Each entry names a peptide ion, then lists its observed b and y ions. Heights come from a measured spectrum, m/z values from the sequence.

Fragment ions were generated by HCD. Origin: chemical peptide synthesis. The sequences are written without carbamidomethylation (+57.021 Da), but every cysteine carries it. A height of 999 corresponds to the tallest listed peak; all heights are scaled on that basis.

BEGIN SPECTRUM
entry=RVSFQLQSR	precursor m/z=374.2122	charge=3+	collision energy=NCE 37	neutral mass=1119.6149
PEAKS
343.209   999 (b3) / 390.210   831 (y3)
175.119   735 (y1) / 490.277   721 (b4)
503.294   702 (y4) / 262.151   490 (y2)
618.336   330 (b5) / 256.177   262 (b2)
631.352   69 (y5)
END SPECTRUM

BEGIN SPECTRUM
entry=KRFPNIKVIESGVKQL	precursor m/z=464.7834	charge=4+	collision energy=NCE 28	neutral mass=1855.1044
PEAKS
132.102   999 (y1) / 631.377   807 (y6)
734.935   650 (b13^2) / 388.255   623 (y3)
685.401   622 (b12^2) / 492.311   570 (b8^2)
613.374   555 (b10^2) / 544.345   523 (y5)
575.677   520 (b15^3) / 548.853   426 (b9^2)
442.777   345 (b7^2) / 438.263   336 (b11^3)
409.252   315 (b10^3) / 798.983   262 (b14^2)
260.160   259 (y2) / 576.677   226 (y15^3)
457.270   220 (b12^3) / 760.420   210 (y7)
366.238   204 (b9^3) / 443.270   193 (y12^3)
487.324   186 (y4) / 656.890   180 (b11^2)
316.192   128 (y6^2) / 532.991   127 (b14^3)
272.676   105 (y5^2) / 490.293   102 (b13^3)
756.452   94 (b6) / 378.729   68 (b6^2)
244.166   65 (y4^2)
END SPECTRUM

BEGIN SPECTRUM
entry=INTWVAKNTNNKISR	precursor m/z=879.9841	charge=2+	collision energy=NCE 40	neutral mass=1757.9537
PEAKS
228.134   999 (b2) / 1145.639   910 (y10)
329.182   771 (b3) / 946.506   565 (y8)
1074.601   420 (y9) / 175.119   406 (y1)
1244.707   406 (y11) / 832.464   252 (y7)
262.151   201 (y2) / 503.330   152 (y4)
375.235   152 (y3) / 731.416   137 (y6)
1430.786   102 (y12) / 617.373   96 (y5)
573.323   81 (y10^2) / 537.804   56 (y9^2)
1531.834   55 (y13) / 685.367   54 (b6)
515.261   36 (b4) / 473.757   33 (y8^2)
622.857   29 (y11^2) / 614.330   27 (b5)
813.462   20 (b7) / 715.897   18 (y12^2)
END SPECTRUM

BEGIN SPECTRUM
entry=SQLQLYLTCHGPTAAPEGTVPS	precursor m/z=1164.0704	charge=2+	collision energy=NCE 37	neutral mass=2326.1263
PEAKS
203.103   999 (y2) / 216.098   797 (b2)
329.182   298 (b3) / 457.241   152 (b4)
570.325   121 (b5) / 1641.805   103 (b15)
1301.631   92 (b11) / 1570.768   89 (b14)
733.388   75 (b6) / 1244.609   56 (b10)
686.336   56 (y7) / 302.171   42 (y3)
846.472   34 (b7) / 651.319   33 (b11^2)
END SPECTRUM